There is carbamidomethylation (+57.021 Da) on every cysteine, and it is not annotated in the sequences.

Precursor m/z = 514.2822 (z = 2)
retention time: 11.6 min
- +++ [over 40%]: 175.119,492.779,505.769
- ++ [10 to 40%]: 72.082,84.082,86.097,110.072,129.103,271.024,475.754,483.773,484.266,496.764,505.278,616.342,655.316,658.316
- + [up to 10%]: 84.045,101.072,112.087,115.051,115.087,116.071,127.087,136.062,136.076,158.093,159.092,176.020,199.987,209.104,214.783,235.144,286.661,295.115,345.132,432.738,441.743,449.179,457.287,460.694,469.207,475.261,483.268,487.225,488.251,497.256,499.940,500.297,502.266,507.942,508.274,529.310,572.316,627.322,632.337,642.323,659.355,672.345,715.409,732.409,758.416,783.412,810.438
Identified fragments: no assignments
Ranked matches: no confident match
Precursor neutral mass: 1026.550 Da

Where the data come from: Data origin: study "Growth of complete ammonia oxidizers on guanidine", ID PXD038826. The sample is from Candidatus Nitrospira inopinata. The sample was digested using trypsin. Instrument = Q Exactive HF; fragmentation = HCD.